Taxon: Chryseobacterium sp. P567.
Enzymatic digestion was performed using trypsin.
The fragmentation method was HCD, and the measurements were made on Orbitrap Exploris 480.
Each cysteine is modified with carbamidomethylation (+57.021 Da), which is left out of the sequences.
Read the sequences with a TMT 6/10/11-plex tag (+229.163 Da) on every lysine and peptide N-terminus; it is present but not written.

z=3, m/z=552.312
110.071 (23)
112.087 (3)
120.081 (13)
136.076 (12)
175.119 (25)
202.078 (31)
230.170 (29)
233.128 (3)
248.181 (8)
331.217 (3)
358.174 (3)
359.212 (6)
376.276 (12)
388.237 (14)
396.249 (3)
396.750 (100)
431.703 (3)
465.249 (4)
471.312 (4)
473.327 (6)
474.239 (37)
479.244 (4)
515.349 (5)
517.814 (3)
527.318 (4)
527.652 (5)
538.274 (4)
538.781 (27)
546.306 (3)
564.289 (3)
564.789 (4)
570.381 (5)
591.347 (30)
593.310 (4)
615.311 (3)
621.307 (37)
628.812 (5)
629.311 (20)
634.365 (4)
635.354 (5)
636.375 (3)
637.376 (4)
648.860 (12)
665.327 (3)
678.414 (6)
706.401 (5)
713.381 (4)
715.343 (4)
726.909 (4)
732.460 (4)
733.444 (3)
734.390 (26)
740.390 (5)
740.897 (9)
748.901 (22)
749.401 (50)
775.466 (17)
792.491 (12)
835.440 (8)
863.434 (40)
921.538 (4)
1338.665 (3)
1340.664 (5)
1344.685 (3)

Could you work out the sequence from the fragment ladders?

The 3+ precursor at m/z 552.312 corresponds to a neutral mass of 1653.914 Da.

y series, C-terminal residue first, counted from water plus a proton (19.018):
y1 175.119: +156.101 = R
y? 792.491: +617.372 = a gap, left open
y? 921.538: +129.047 = E
MH+ minus the last y ion: 733.38 = a gap, left open

Start at 1.007 (a proton) and follow the b series from the N-terminus:
b1 359.212: +358.205 = E with the terminal +229.16
b2 474.239: +115.027 = D
b3 621.307: +147.068 = F
b4 734.390: +113.083 = L/I
b5 863.434: +129.044 = E

These singly charged ions give only part of the sequence: EDFLE[gap 617.372]R. L stands for leucine or isoleucine, which have the same mass.

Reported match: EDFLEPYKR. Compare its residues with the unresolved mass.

- PYK[TMT6plex]: calculated 617.374, observed 617.372
Calculated mass 1653.913 Da; observed 1653.914 Da.

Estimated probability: 99%
Assigned peaks:
y1+ +R	175.119
y4+ +PYK	792.491
y4++	396.750
y5+ +E	921.538
y6++ +L	517.814
y7++ +F	591.347
y8++ +D	648.860
b1+ +E	359.212
b2+ +D	474.239
b3+ +F	621.307
b4+ +L	734.390
b5+ +E	863.434
y2-NH3+	515.349
y3-NH3+	678.414
y4-NH3+	775.466
y4-NH3++	388.237
a1+	331.217
a3+	593.310
a4+	706.401
a5+	835.440
precursor-H2O+++	546.306
immonium R-NH3	112.087
immonium F	120.081
immonium Y	136.076
intact tag	230.170